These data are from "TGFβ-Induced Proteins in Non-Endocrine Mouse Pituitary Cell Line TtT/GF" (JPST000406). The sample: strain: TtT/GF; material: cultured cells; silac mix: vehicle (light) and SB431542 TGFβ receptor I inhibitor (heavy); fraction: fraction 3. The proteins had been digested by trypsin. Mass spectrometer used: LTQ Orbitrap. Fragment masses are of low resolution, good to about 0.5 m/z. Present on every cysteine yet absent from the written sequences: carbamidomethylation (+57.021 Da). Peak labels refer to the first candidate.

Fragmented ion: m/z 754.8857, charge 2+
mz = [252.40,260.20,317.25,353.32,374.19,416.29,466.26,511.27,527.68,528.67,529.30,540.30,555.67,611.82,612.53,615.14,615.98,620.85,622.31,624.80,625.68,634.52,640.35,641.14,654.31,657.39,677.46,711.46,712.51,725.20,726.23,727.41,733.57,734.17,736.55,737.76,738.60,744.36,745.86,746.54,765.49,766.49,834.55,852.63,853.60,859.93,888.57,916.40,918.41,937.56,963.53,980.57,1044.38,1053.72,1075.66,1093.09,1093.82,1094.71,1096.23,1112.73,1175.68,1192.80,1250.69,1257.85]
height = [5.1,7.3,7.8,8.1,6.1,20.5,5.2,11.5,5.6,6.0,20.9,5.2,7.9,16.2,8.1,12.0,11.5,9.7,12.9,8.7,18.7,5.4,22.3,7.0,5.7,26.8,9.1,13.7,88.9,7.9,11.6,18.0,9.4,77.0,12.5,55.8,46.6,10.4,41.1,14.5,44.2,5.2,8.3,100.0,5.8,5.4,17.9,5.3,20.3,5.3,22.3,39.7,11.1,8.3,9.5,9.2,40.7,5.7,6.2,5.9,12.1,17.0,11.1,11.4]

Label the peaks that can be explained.
y2 = 252.40; b3 = 317.25; y3 = 353.32; b4 = 416.29; b5-H2O = 511.27; b5 = 529.30; b6-NH3 = 640.35; b6 = 657.39; b7-NH3 = 727.41; b7 = 744.36; prec-H2O^2+ = 745.86; y7 = 765.49; y7 M+1 = 766.49; y8-H2O = 834.55; y8 = 852.63; y8 M+1 = 853.60; b9-NH3 = 937.56; y9-NH3 = 963.53; y9 = 980.57; y10-H2O = 1075.66; y10 = 1093.82; y10 M+1 = 1094.71; y11-NH3 = 1175.68; y11 = 1192.80

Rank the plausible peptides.
NSDVLQSPLDSTAR[Label:13C(6)] (almost certain)

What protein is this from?
Procollagen galactosyltransferase 1 (Colgalt1, Q8K297), residues 601 to 614.

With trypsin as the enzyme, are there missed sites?
No missed sites.

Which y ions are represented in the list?
y2, y3, y7, y8, y9, y10 and y11.

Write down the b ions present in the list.
b3, b4, b5, b6 and b7.